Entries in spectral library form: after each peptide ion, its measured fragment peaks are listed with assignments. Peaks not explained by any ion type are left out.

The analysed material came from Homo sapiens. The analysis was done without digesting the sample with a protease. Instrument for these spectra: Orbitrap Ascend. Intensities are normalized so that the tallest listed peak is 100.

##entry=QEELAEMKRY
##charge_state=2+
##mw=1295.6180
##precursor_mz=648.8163
(136.076, 5) <Imm-Y>
(182.082, 4) <y1>
(240.098, 5) <b2-H2O>
(241.082, 11) <b2-NH3>
(258.108, 6) <b2>
(338.183, 6) <y2>
(369.140, 8) <b3-H2O>
(370.124, 6) <b3-NH3>
(387.150, 4) <b3>
(466.279, 5) <y3>
(482.224, 5) <b4-H2O>
(483.208, 5) <b4-NH3>
(511.259, 5) <y8-H2O 2+>
(520.266, 3) <y8 2+>
(554.242, 3) <b5-NH3>
(597.318, 18) <y4>
(640.306, 40) <parent-NH3 2+>
(682.300, 3) <b6-H2O>
(726.362, 23) <y5>
(797.399, 43) <y6>
(910.480, 17) <y7>
(1039.522, 35) <y8>
(1115.540, 12) <b9>
(1296.627, 100) <parent>
$$$$
P(correct): 99%

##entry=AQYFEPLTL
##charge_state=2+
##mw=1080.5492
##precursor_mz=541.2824
(120.081, 100) <Imm-F>
(132.102, 25) <y1>
(136.076, 24) <Imm-Y>
(183.077, 20) <b2-NH3>
(183.149, 25) <internal PL-CO>
(200.103, 41) <b2>
(211.144, 20) <internal PL>
(215.139, 24) <y2-H2O>
(233.150, 91) <y2>
(277.118, 7) <internal FE>
(283.145, 16) <internal YF-CO>
(294.182, 6) <internal PLT-H2O>
(311.140, 15) <internal YF>
(312.193, 27) <internal PLT>
(328.224, 9) <y3-H2O>
(363.167, 24) <b3>
(425.277, 38) <y4-H2O>
(440.182, 18) <internal YFE>
(443.286, 35) <y4>
(482.238, 5) <a4>
(510.234, 6) <b4>
(611.285, 9) <a5>
(621.267, 8) <b5-H2O>
(639.279, 39) <b5>
(736.331, 8) <b6>
(849.419, 37) <b7>
(864.450, 9) <y7-H2O>
(950.458, 6) <b8>
$$$$
P(correct): 99%

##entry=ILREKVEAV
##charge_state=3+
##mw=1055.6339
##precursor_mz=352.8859
(118.086, 20) <y1>
(189.124, 14) <y2>
(199.181, 24) <a2>
(370.247, 11) <b6 2+>
(383.276, 15) <b3>
(463.278, 11) <y8-H2O 2+>
(470.285, 24) <b8 2+>
(512.320, 21) <b4>
(527.331, 17) <internal LREK>
(640.414, 33) <b5>
(721.471, 100) <b6-H2O>
(868.524, 23) <b7>
(943.559, 75) <y8>
$$$$
P(correct): 99%

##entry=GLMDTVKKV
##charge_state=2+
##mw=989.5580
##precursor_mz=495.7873
(118.086, 3) <y1>
(143.118, 25) <a2>
(171.113, 3) <b2>
(246.182, 9) <y2>
(374.277, 8) <y3>
(455.334, 4) <y4-H2O>
(467.275, 3) <y8 2+>
(574.393, 11) <y5>
(671.410, 3) <y6-H2O>
(689.427, 23) <y6>
(802.449, 4) <y7-H2O>
(820.461, 74) <y7>
(990.565, 100) <parent>
$$$$
P(correct): 99%